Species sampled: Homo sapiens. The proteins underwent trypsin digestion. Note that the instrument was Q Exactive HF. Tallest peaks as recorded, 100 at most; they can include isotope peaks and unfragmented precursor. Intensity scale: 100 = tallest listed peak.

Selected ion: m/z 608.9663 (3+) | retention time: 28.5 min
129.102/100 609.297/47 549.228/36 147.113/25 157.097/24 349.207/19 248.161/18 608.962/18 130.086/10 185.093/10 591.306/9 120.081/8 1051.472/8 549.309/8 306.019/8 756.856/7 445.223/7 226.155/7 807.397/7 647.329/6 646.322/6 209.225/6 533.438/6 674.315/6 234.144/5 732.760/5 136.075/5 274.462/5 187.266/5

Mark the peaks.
[(129.102, "y1-H2O"), (147.113, "y1"), (157.097, "b3^2+"), (349.207, "y3"), (248.161, "y2"), (608.962, "precursor^3+"), (130.086, "y1-NH3"), (185.093, "b2"), (120.081, "F immonium"), (1051.472, "y9"), (756.856, "y13^2+"), (445.223, "b8^2+"), (226.155, "internal PK"), (807.397, "y7"), (646.322, "b6")]

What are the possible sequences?
SPKGEFKDEEETVTTK 99%

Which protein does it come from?
Clathrin interactor 1 (CLINT1, Q14677), residues 245 to 260.

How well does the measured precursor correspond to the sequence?
The mass error is -1.0 ppm, as the calculated m/z is 608.9669.